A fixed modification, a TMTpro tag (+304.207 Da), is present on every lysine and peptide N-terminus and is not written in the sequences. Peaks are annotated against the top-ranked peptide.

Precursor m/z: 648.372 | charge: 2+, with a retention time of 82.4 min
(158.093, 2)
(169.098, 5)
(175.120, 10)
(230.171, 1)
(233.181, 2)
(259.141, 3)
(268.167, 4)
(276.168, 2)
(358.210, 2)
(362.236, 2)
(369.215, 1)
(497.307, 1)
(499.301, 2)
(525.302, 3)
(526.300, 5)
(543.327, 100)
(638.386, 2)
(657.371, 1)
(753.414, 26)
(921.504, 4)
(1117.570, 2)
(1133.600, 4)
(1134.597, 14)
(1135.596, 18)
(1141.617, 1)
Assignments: 175.12 y1 +R | 276.17 y2 +T | 543.33 y5 +PAV | 362.24 b1 +G | 525.30 b2 +Y | 638.39 b3 +L | 753.41 b4 +D | 921.50 b6 +PA | 158.09 y1-17 | 259.14 y2-17 | 358.21 y3-17 | 526.30 y5-17 | 497.31 a2 | 169.10 PA internal | 268.17 PAV internal | 369.22 PAVT internal
Peptide: GYLDPAVTR (99%)
Elemental formula: C52[13C]7H95N13[15N]2O17
Intensity explained: 79%
Bond coverage: 7 of 8
Protein: Formin-like protein 2 (Fmnl2, A2APV2)
Stretches of unproven order: P5-A6

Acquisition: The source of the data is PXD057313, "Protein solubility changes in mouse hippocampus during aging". Source species: Mus musculus. Sample conditions: run type: fraction series; material: hippocampus; fraction: 40. The digest was prepared with trypsin. Recorded with HCD fragmentation (instrument: Orbitrap Exploris 480).